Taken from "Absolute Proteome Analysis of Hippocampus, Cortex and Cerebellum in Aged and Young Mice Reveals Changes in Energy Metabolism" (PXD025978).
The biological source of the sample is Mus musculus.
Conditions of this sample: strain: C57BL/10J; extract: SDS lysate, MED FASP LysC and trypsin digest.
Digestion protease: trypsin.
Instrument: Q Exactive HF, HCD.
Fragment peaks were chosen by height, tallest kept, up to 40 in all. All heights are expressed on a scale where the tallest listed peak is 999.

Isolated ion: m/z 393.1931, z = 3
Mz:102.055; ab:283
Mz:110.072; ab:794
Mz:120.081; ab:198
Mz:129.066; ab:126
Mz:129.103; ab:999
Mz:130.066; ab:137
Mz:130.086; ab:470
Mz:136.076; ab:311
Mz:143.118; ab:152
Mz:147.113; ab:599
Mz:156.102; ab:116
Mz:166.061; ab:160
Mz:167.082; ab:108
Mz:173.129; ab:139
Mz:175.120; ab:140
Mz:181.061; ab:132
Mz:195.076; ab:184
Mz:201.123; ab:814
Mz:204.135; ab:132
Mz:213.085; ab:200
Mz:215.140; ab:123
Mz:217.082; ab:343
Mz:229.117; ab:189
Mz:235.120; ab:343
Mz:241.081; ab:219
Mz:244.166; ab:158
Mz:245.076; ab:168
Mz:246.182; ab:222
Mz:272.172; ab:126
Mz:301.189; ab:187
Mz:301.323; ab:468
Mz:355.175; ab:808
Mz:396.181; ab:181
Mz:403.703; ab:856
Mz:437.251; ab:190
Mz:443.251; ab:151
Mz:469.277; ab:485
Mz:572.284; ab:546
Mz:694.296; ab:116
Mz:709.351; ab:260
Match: EELPHCPAGPK - 99%
Modifications: none | Calculated mass: 1176.5597 Da | Matched intensity: 58% | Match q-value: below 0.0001 | Protein match: E3 ubiquitin-protein ligase MYCBP2 (Mycbp2, Q7TPH6) | Protein positions: 4704-4714 | Protein's organism: Mus musculus | Residues whose order the peaks leave open: E1-L3, P7-A8
Identified fragments:
147.11	y1
244.17	y2
301.19	y3
469.28	y5
572.28	y6
709.35	y7
355.18	y7++
403.70	y8++
129.10	y1-H2O
130.09	y1-NH3
241.08	b2-H2O
102.06	a1
129.07	AG internal
235.12	PH internal
110.07	Imm-H